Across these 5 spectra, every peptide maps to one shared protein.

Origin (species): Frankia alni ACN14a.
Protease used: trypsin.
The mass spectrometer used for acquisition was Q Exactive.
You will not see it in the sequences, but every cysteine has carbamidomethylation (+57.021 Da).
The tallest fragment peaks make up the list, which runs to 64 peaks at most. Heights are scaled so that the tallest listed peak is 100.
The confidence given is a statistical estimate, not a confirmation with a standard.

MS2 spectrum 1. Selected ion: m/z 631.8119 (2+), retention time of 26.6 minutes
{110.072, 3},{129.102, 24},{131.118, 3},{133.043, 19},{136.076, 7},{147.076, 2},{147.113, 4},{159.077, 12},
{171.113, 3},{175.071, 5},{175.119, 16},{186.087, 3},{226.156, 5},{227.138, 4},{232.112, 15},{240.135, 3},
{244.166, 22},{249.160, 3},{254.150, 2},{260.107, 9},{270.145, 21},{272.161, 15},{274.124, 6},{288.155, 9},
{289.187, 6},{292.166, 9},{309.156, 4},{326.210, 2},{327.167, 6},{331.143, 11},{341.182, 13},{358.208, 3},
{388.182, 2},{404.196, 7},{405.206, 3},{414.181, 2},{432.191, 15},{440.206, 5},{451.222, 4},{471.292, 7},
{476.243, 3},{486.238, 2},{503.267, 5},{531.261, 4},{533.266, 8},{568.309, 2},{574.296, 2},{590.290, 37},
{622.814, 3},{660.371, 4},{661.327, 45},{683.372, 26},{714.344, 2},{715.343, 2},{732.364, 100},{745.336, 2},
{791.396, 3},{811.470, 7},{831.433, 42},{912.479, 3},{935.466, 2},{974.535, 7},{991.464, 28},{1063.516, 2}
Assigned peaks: 175.119 y1 +R, 405.206 y3 +TE, 476.243 y4 +A, 533.266 y5 +G, 590.290 y6 +G, 661.327 y7 +A, 732.364 y8 +A, 831.433 y9 +V, 991.464 y10 +C, 159.077 b2 +TG, 272.161 b3 +L, 432.191 b4 +C, 531.261 b5 +V, 388.182 y3-NH3, 715.343 y8-NH3, 254.150 b3-H2O, 414.181 b4-H2O, 244.166 a3, 404.196 a4, 503.267 a5, 171.113 int(GL), 186.087 int(AGG), 232.112 int(CV-CO), 260.107 int(CV), 274.124 int(LC), 331.143 int(GLC), 133.043 immonium C(cam)
Proposed peptide: TGLCVAAGGATER
Probability: 99%
Apparently also in the isolation window: SSLYKPDLNPK (2+), giving 147.113 y1, 175.071 b2, 288.155 b3, 358.208 y3, 451.222 b4, 471.292 y4, 683.372 y6, 791.396 b7, 811.470 y7, 974.535 y8

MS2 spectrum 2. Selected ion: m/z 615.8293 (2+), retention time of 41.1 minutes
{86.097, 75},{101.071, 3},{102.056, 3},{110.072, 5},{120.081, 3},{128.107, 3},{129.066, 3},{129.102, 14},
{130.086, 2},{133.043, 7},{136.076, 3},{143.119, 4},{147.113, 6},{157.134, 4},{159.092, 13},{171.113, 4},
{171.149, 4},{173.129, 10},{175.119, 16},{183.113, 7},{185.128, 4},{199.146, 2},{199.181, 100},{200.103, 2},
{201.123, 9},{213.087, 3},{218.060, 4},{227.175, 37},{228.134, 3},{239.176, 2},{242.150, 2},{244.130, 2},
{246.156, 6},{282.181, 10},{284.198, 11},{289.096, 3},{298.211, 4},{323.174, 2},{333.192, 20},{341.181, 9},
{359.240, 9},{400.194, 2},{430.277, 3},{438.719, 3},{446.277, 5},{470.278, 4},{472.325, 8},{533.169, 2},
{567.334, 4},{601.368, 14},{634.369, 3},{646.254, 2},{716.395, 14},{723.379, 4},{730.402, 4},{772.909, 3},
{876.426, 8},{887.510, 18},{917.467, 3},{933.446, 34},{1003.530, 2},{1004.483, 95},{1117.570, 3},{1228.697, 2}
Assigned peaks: 175.119 y1 +R, 246.156 y2 +A, 359.240 y3 +L, 472.325 y4 +I, 601.368 y5 +E, 716.395 y6 +D, 876.426 y7 +C, 438.719 y7^2, 933.446 y8 +G, 1004.483 y9 +A, 1117.570 y10 +I, 227.175 b2 +LI, 298.211 b3 +A, 199.181 a2, 101.071 int(AG-CO), 129.066 int(AG), 157.134 int(IA-CO), 185.128 int(IA), 218.060 int(GC), 242.150 int(IAG), 289.096 int(AGC), 86.097 immonium L/I, 102.056 immonium E, 133.043 immonium C(cam)
Proposed peptide: LIAGCDEILAR
Probability: 99%

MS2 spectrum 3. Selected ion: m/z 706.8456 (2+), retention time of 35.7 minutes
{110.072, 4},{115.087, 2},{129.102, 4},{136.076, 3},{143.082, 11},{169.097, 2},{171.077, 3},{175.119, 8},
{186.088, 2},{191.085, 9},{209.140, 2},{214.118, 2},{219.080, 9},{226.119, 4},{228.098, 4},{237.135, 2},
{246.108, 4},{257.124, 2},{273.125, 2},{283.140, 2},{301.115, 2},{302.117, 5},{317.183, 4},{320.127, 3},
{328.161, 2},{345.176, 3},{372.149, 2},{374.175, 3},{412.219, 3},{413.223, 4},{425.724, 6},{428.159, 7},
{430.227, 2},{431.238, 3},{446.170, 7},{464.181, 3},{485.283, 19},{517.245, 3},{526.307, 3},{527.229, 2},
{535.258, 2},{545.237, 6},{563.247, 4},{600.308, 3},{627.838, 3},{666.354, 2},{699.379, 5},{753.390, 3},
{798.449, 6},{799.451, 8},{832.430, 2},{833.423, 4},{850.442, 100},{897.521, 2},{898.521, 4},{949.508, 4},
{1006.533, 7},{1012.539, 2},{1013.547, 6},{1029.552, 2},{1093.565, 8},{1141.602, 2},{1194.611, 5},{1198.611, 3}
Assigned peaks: 175.119 y1 +R, 666.354 y5, 753.390 y6 +S, 850.442 y7 +P, 425.724 y7^2, 949.508 y8 +V, 1006.533 y9 +G, 1093.565 y10 +S, 1194.611 y11 +T, 219.080 b2 +SM, 320.127 b3 +T, 464.181 b5 +SG, 563.247 b6 +V, 832.430 y7-H2O, 833.423 y7-NH3, 302.117 b3-H2O, 446.170 b5-H2O, 545.237 b6-H2O, 191.085 a2, 535.258 a6, 228.098 int(TSG-H2O), 246.108 int(TSG), 345.176 int(TSGV), 136.076 immonium Y
Proposed peptide: SMTSGVPSSYQIR
Probability: 99%
Apparently also in the isolation window: AAAGGADVVVDPVGGR (2+), giving 143.082 b2, 214.118 b3, 328.161 b5, 485.283 y5, 600.308 y6, 699.379 y7, 798.449 y8, 897.521 y9, 1012.539 y10

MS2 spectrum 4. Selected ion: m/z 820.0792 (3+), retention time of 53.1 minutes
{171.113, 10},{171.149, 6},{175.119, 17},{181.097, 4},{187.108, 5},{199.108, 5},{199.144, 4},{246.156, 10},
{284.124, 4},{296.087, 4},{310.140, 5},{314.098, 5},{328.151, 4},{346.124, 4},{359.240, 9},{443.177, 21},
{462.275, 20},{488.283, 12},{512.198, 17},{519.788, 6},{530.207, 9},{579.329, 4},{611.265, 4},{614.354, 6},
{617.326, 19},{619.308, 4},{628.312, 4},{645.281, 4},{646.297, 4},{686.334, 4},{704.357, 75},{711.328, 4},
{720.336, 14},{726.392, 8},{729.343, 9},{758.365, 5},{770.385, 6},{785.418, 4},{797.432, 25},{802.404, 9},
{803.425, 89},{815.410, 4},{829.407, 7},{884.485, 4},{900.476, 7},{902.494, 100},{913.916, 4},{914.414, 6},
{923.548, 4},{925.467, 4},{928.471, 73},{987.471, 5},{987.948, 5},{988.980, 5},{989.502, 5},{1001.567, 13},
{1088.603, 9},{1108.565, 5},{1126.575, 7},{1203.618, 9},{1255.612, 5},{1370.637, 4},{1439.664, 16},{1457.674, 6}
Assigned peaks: 175.119 y1 +R, 246.156 y2 +A, 359.240 y3 +L, 488.283 y4 +E, 617.326 y5 +E, 704.357 y6 +S, 803.425 y7 +V, 902.494 y8 +V, 1001.567 y9 +V, 1088.603 y10 +S, 1203.618 y11 +D, 171.113 b2 +VA, 579.329 b6, 726.392 b7 +F, 797.432 b8 +A, 928.471 b9 +M, 1126.575 b11 +PT, 1255.612 b12 +E, 628.312 b12^2, 1370.637 b13 +D, 1457.674 b14 +S, 729.343 b14^2, 785.418 y7-H2O, 884.485 y8-H2O, 1108.565 b11-H2O, 619.308 b12-H2O^2, 1439.664 b14-H2O, 720.336 b14-H2O^2, 900.476 a9, 171.149 int(VV-CO), 181.097 int(PT-H2O), 187.108 int(SV), 199.108 int(PT), 199.144 int(VV), 310.140 int(PTE-H2O), 328.151 int(PTE), 346.124 int(TED), 443.177 int(PTED), 530.207 int(PTEDS)
Proposed peptide: VALGTHFAMPTEDSVVVSEELAR
Probability: 99%

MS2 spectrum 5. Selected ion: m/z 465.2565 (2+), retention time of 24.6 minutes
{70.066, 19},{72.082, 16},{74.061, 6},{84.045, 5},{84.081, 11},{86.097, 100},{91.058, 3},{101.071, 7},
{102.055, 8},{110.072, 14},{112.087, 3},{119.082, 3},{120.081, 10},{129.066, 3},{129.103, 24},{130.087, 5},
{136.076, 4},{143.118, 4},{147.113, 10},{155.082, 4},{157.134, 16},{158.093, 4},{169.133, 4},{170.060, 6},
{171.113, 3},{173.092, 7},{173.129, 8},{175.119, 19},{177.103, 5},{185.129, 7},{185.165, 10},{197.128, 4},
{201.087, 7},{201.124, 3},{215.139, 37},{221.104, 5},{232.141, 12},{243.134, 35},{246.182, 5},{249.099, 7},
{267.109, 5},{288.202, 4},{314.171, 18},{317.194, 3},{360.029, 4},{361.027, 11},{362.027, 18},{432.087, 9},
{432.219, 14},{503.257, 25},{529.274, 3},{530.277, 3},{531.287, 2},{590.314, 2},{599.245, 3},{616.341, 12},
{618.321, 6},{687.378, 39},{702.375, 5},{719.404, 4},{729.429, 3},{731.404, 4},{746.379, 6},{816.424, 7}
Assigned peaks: 175.119 y1 +R, 232.141 y2 +G, 432.219 y4 +AE, 503.257 y5 +A, 616.341 y6 +L, 687.378 y7 +A, 816.424 y8 +E, 243.134 b2 +IE, 314.171 b3 +A, 158.093 y1-NH3, 215.139 a2, 157.134 int(AL-CO), 173.092 int(EA-CO), 185.129 int(AL), 201.087 int(EA), 84.045 immonium E-H2O, 86.097 immonium L/I, 102.055 immonium E, 112.087 immonium R-NH3
Proposed peptide: IEALAAEGR
Probability: 99%

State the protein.
Glutamate-1-semialdehyde aminotransferase (Aminomutase), PLP-dependent (FRAAL6024, Q0RD26).

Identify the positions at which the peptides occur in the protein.
SMTSGVPSSYQIR (48-60), VALGTHFAMPTEDSVVVSEELAR (110-132), IEALAAEGR (228-236), TGLCVAAGGATER (281-293), LIAGCDEILAR (370-380).

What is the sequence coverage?
They account for 69 of the protein's 467 residues (15%).